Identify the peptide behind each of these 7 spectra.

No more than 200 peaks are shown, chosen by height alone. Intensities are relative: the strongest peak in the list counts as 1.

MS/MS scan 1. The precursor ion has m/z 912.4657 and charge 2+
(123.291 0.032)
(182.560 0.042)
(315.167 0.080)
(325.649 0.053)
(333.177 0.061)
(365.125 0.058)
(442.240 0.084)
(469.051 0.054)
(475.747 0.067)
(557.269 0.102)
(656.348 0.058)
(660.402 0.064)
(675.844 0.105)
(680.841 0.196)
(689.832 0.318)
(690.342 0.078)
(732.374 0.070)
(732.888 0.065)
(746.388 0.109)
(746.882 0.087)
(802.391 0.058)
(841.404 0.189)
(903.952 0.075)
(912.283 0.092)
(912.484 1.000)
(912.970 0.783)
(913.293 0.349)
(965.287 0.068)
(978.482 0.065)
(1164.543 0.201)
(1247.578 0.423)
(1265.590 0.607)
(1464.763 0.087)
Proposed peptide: GRIDDVANHGETLIEGK
P(correct): 99%
Elemental formula: C76H126N24O28
Precursor error: -0.3 ppm
Bond coverage: 9 of 16
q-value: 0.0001
Order taken from the database: G1-D4, A7-N8, G10-E11, E15-K17
Peak annotations:
- 315.167: y3-H2O
- 333.177: y3
- 442.240: b4
- 557.269: b5
- 656.348: b6
- 660.402: y6
- 680.841: b13-H2O 2+
- 689.832: b13 2+
- 746.388: b14 2+
- 802.391: b15-NH3 2+
- 841.404: b8
- 903.952: p-NH3 2+
- 978.482: b9
- 1164.543: b11
- 1247.578: b12-H2O
- 1265.590: b12

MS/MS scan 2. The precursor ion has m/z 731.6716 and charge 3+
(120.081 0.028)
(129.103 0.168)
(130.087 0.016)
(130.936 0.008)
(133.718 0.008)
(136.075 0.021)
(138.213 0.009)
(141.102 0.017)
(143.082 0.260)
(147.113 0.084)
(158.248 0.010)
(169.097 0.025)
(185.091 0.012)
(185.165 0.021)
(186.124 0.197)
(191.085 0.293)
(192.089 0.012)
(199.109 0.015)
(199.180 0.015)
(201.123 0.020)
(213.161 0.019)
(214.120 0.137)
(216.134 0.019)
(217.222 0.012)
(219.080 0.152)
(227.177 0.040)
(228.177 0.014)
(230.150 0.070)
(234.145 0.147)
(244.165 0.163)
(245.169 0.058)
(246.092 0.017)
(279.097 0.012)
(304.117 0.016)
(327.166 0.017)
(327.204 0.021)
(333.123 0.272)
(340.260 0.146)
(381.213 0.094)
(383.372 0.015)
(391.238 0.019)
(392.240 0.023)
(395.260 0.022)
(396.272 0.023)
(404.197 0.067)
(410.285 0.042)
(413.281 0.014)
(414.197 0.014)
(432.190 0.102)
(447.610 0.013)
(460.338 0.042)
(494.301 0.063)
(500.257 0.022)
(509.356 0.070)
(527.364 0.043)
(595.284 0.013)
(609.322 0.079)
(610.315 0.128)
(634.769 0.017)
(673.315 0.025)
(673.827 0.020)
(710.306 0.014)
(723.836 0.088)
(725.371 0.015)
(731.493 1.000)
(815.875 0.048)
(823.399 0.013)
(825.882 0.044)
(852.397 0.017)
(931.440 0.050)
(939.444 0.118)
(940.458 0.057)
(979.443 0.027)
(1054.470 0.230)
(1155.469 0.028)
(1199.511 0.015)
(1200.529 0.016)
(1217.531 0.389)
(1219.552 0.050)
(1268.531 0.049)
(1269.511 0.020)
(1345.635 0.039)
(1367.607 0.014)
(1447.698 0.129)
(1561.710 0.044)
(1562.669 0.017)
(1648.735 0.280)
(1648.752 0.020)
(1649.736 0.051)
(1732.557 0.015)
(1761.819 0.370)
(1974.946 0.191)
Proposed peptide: SMNVISDTKYDSQDDLFSK
P(correct): 99%
Elemental formula: C93H145N23O36S
Precursor error: -0.6 ppm
Bond coverage: 15 of 18
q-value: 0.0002
Organism: Trichoplusia ni
Order taken from the database: S1-M2, S12-D14
Peak annotations:
- 120.081: imm(F)
- 129.103: y1-H2O
- 130.087: y1-NH3
- 136.075: imm(Y)
- 147.113: y1
- 185.165: internal VI-CO
- 186.124: internal NV-CO
- 191.085: a2
- 192.089: a2 13C
- 201.123: internal IS
- 213.161: internal VI
- 214.120: internal NV
- 216.134: y2-H2O
- 219.080: b2
- 230.150: internal TK
- 234.145: y2
- 246.092: internal MN
- 279.097: internal YD
- 327.204: internal NVI
- 333.123: b3
- 381.213: y3
- 404.197: a4
- 432.190: b4
- 494.301: y4
- 609.322: y5
- 673.315: y11 2+
- 723.836: y12 2+
- 815.875: y14-H2O 2+
- 939.444: y8
- 979.443: y17-NH3 2+
- 1054.470: y9
- 1199.511: y10-H2O
- 1217.531: y10
- 1345.635: y11
- 1561.710: y13
- 1648.735: y14
- 1649.736: y14 13C
- 1761.819: y15
- 1974.946: y17

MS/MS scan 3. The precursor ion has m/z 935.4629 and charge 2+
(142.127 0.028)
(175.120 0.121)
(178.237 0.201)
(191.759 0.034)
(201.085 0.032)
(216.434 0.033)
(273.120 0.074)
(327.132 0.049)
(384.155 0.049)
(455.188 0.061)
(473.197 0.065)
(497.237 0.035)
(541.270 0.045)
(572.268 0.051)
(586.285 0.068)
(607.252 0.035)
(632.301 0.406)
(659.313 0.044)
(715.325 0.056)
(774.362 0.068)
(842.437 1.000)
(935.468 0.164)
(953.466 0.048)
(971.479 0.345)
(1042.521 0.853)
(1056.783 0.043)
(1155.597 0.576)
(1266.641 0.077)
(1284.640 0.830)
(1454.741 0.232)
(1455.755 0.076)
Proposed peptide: AESGAGIEIAEPLPGSTDR
P(correct): 99%
Elemental formula: C78H128N22O31
Precursor error: -0.2 ppm
Bond coverage: 10 of 18
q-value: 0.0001
Organism: Trichoplusia ni
Order taken from the database: A1-E2, S3-A5, P12-L13, P14-D18
Peak annotations:
- 175.120: y1
- 201.085: b2
- 273.120: y2-NH3
- 327.132: b4-H2O
- 455.188: b6-H2O
- 473.197: b6
- 586.285: b7
- 632.301: y6
- 715.325: b8
- 842.437: y8
- 935.468: p 2+
- 953.466: y9-H2O
- 971.479: y9
- 1042.521: y10
- 1155.597: y11
- 1266.641: y12-H2O
- 1284.640: y12
- 1454.741: y14
- 1455.755: y14 13C

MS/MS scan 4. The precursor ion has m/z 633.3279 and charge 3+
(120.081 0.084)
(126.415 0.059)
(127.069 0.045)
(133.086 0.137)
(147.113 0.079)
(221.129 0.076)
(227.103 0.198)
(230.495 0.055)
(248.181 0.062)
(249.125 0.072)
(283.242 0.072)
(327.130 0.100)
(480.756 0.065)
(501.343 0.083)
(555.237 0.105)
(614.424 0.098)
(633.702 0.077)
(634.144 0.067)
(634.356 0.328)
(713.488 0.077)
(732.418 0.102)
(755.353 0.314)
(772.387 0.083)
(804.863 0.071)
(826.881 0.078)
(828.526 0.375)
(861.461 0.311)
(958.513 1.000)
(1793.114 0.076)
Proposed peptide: GPGWFNLPAPEITEELK
P(correct): 90%
Elemental formula: C89H132N20O26
Precursor error: -0.2 ppm
Bond coverage: 5 of 16
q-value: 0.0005
Organism: Trichoplusia ni
Order taken from the database: G1-L7, P8-A9, I12-L16
Peak annotations:
- 120.081: imm(F)
- 147.113: y1
- 227.103: internal PE
- 732.418: y6
- 755.353: b7-NH3
- 772.387: b7
- 861.461: y7
- 958.513: y8

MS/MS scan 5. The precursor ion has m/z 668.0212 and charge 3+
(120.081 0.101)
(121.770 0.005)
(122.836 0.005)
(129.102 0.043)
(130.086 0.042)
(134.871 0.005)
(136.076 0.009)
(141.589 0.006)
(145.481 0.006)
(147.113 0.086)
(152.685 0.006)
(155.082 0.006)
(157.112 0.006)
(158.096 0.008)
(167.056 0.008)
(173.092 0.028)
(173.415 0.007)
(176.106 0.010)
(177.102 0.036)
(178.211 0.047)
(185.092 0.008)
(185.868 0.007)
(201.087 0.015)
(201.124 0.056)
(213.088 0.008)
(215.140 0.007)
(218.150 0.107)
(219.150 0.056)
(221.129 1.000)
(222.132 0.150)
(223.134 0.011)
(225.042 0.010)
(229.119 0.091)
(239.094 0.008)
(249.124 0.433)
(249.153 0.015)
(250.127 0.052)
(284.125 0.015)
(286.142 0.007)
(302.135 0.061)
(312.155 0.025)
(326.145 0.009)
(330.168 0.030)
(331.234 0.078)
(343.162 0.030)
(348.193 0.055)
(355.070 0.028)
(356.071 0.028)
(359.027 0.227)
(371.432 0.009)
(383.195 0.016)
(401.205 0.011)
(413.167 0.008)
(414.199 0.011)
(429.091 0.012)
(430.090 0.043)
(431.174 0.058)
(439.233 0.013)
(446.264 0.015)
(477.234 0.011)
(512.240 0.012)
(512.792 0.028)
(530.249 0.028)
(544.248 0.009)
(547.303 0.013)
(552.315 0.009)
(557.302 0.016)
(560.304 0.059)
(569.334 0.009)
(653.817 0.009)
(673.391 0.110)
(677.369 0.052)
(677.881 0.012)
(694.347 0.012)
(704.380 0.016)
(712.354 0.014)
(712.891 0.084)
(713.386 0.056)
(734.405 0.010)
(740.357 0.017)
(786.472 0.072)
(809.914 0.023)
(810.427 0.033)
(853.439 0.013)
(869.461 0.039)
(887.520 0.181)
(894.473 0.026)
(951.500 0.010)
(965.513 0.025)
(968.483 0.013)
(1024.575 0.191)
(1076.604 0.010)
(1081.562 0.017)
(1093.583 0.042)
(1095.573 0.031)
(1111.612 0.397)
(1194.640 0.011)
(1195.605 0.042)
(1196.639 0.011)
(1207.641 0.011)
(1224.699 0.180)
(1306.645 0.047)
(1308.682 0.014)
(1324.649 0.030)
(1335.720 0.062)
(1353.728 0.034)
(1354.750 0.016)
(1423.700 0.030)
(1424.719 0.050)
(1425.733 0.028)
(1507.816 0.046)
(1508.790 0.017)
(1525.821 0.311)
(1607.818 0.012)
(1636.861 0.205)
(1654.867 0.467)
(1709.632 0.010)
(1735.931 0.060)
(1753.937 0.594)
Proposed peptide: TFVETAEISHTIINDLAK
P(correct): 99%
Elemental formula: C89H144N22O30
Precursor error: -0.1 ppm
Bond coverage: 16 of 17
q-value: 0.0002
Order taken from the database: T1-F2
Peak annotations:
- 120.081: imm(F)
- 129.102: y1-H2O
- 130.086: y1-NH3
- 147.113: y1
- 155.082: internal TA-H2O
- 173.092: internal TA
- 201.087: internal AE
- 201.124: y2-NH3
- 215.140: internal TI
- 218.150: y2
- 221.129: a2
- 222.132: a2 13C
- 223.134: a2 13C2
- 229.119: internal VE
- 249.124: b2
- 250.127: b2 13C
- 284.125: internal ETA-H2O
- 302.135: internal ETA
- 312.155: internal VET-H2O
- 326.145: internal SHT
- 330.168: internal VET
- 331.234: y3
- 343.162: internal IND
- 348.193: b3
- 401.205: internal VETA
- 414.199: internal NDLA
- 431.174: internal ETAE
- 439.233: internal ISHT
- 446.264: y4
- 477.234: b4
- 512.792: y9 2+
- 547.303: y10-H2O 2+
- 560.304: y5
- 673.391: y6
- 677.369: y12 2+
- 704.380: y13-NH3 2+
- 712.891: y13 2+
- 713.386: y13 2+ 13C
- 786.472: y7
- 887.520: y8
- 1024.575: y9
- 1111.612: y10
- 1224.699: y11
- 1335.720: y12-H2O
- 1353.728: y12
- 1507.816: y14-H2O
- 1508.790: y14-NH3
- 1525.821: y14
- 1636.861: y15-H2O
- 1654.867: y15
- 1735.931: y16-H2O
- 1753.937: y16

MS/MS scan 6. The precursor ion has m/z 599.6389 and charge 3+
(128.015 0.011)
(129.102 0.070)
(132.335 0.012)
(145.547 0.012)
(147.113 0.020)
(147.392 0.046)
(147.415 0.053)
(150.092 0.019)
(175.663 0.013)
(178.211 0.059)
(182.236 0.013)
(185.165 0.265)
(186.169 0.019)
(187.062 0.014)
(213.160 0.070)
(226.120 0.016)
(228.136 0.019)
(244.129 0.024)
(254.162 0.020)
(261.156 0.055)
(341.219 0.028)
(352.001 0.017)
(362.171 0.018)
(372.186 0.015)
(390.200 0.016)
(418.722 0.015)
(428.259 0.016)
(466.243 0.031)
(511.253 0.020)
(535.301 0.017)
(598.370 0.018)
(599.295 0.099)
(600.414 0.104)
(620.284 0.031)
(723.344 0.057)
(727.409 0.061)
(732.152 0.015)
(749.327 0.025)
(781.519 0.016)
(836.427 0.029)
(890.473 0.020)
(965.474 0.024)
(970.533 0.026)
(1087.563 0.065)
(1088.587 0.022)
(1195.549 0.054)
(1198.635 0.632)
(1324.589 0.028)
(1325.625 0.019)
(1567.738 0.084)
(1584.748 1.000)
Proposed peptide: IVPRPDQELETEENK
P(correct): 90%
Elemental formula: C76H125N21O29
Precursor error: -0.2 ppm
Bond coverage: 6 of 14
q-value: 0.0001
Organism: Trichoplusia ni
Order taken from the database: I1-V2, P3-L9, T11-E12
Peak annotations:
- 129.102: y1-H2O
- 147.113: y1
- 185.165: a2
- 186.169: a2 13C
- 213.160: b2
- 244.129: y2-NH3
- 254.162: internal PR
- 261.156: y2
- 372.186: y3-H2O
- 390.200: y3
- 466.243: internal PRPD
- 620.284: y5
- 723.344: internal PRPDQE
- 749.327: y6
- 1567.738: y13-NH3
- 1584.748: y13

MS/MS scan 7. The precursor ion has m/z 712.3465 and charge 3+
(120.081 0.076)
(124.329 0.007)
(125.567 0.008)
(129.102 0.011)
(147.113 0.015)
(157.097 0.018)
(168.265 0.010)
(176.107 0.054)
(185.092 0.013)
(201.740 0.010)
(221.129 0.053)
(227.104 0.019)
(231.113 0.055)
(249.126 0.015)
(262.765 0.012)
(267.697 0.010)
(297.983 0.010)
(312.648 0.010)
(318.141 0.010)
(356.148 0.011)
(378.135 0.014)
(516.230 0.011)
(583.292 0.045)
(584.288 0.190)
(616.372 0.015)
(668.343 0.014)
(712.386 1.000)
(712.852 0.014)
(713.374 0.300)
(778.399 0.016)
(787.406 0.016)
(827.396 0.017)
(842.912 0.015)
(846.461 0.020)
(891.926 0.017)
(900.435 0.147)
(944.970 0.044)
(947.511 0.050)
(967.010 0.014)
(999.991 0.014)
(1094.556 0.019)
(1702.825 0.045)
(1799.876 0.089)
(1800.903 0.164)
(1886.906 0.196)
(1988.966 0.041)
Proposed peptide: FTSPEELEEQRKQEEQK
P(correct): 90%
Elemental formula: C90H143N25O35
Precursor error: -0.1 ppm
Bond coverage: 4 of 16
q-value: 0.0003
Order taken from the database: F1-T2, E5-Q16
Peak annotations:
- 120.081: imm(F)
- 129.102: y1-H2O
- 147.113: y1
- 157.097: internal SP-CO
- 185.092: internal SP
- 221.129: a2
- 227.104: internal PE
- 231.113: b2-H2O
- 249.126: b2
- 318.141: b3-H2O
- 356.148: internal PEE
- 516.230: y4-NH3
- 778.399: y12-H2O 2+
- 842.912: y13-H2O 2+
- 891.926: y14-NH3 2+
- 900.435: y14 2+
- 1702.825: y13
- 1799.876: y14
- 1886.906: y15

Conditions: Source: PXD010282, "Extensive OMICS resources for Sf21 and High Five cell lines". Organisms in this study: Spodoptera frugiperda and Trichoplusia ni. enzyme=trypsin. Charge deconvolution was applied to those fragments whose charge was readable.